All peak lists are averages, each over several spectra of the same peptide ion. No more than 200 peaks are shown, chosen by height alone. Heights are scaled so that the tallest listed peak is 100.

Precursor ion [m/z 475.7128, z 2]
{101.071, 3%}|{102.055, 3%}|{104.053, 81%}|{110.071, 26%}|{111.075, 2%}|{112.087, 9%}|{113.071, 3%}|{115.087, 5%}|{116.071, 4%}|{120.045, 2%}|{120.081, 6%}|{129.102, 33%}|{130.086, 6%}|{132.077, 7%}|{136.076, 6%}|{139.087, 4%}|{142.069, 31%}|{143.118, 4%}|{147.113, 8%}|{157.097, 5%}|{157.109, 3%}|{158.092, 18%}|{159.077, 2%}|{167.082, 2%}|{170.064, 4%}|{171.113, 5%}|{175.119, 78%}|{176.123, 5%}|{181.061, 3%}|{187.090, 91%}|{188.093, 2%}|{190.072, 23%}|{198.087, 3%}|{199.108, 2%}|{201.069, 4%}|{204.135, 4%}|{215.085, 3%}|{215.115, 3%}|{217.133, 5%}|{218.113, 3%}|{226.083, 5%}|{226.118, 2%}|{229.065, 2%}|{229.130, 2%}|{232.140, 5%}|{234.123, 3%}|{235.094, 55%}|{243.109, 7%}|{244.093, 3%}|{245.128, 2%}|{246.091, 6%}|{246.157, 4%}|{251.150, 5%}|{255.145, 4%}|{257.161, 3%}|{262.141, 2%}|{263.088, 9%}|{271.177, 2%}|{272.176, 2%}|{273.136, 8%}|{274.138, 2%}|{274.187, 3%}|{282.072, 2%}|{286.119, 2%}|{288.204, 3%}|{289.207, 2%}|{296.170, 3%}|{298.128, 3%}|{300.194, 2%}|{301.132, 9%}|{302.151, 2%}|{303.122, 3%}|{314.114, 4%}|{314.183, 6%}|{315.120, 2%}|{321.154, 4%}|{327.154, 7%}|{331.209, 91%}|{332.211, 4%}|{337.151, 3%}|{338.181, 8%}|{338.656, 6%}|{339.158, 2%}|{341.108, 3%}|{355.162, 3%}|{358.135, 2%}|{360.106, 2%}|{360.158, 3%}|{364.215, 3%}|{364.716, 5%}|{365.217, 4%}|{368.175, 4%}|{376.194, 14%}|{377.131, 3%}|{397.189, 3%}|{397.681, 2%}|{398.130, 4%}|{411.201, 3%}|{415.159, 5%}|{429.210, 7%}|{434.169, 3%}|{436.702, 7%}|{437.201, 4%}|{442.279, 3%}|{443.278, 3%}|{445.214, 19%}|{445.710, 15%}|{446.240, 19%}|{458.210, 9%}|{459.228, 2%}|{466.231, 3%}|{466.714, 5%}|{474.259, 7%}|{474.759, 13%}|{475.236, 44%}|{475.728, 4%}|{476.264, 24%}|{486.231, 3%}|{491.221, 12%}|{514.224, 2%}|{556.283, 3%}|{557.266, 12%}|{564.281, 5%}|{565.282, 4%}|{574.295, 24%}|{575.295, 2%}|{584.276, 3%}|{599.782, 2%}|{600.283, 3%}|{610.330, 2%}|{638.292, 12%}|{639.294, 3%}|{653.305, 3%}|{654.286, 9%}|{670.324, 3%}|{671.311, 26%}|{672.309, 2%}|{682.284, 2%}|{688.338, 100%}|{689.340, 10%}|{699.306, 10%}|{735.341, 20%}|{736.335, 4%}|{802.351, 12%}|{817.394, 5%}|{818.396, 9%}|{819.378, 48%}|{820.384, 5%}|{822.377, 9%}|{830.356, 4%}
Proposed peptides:
* MMNQDGVR | 0.99
Mods: none
Calculated mass: 949.4110 Da
Intensity explained: 49%
Cleavages seen: 7 of 7
From protein: Imidazole glycerol phosphate synthase subunit HisF (hisF, P60664)
Protein positions: 178-185
Organism: Escherichia coli
Order not fixed by the main ion series: none
Ions assigned: 688.338 y6, 331.209 y3, 104.053 M immonium, 175.119 y1, 235.094 a2, 819.378 y7, 129.102 GV-28 internal, 671.311 y6-17, 574.295 y5, 446.240 y4, 158.092 y1-17, 557.266 y5-17, 802.351 y7-17, 689.340 y6 13C, 263.088 b2, 112.087 R-17 immonium, 243.109 NQ internal, 429.210 y4-17, 246.091 MN internal, 314.183 y3-17, 176.123 y1 13C, 820.384 y7 13C, 415.159 NQDG internal, 157.097 GV internal, 332.211 y3 13C, 101.071 Q immonium, 157.109 y1-18, 257.161 y2-17, 215.115 NQ-28 internal, 556.283 y5-18, 274.187 y2, 377.131 b3, 244.093 QD internal, 670.324 y6-18, 672.309 y6-17 13C, 575.295 y5 13C, 358.135 NQD internal, 360.106 b3-17

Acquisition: The sample material stems from Escherichia coli. Method used for fragmentation: HCD.